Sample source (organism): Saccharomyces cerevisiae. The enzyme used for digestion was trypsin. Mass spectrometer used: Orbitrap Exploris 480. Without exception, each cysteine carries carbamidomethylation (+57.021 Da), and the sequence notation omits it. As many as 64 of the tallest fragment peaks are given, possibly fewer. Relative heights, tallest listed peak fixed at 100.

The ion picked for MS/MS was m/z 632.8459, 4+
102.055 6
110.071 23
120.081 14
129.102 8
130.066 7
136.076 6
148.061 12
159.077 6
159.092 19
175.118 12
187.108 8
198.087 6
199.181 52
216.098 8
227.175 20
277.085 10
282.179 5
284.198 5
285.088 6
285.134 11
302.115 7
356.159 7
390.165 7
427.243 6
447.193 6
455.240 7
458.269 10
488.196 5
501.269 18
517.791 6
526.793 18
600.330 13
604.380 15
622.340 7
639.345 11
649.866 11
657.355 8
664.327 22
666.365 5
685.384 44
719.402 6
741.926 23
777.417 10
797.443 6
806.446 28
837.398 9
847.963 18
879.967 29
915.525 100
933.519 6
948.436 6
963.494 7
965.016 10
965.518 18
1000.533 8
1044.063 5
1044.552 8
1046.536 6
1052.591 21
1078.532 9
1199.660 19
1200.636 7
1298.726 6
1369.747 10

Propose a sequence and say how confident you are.
#1 LLGSASAGIM(+15.99)EIAVFHPVDTISKR | 0.99

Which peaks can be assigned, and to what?
175.118 is y1, 604.380 is y5, 719.402 is y6, 915.525 is y8, 458.269 is y8^2, 1052.591 is y9, 526.793 is y9^2, 1199.660 is y10, 1298.726 is y11, 649.866 is y11^2, 1369.747 is y12, 685.384 is y12^2, 741.926 is y13^2, 806.446 is y14^2, 879.967 is y15^2, 965.016 is y17^2, 1000.533 is y18^2, 1044.063 is y19^2, 227.175 is b2, 284.198 is b3, 600.330 is b7, 657.355 is b8, 1046.536 is b11, 517.791 is y9-H2O^2, 797.443 is y14-H2O^2, 847.963 is y15-CH4SO^2, 639.345 is b8-H2O, 199.181 is a2, 159.077 is int. SA, 198.087 is int. GSA-H2O, 216.098 is int. GSA, 277.085 is int. M(+15.99)E, 285.134 is int. FH, 447.193 is int. GIM(+15.99)E, 455.240 is int. AVFH, 102.055 is imm(E), 110.071 is imm(H), 120.081 is imm(F), 965.518 is y17^2 13C

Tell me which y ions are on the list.
y1, y5, y6, y8, y9, y10, y11, y12, y13, y14, y15, y17, y18 and y19.

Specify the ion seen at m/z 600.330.
m/z 600.330 is labelled b7, which refers to the first 7 residues (LLGSASA), charge 1+.

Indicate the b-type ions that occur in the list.
b2, b3, b7, b8 and b11.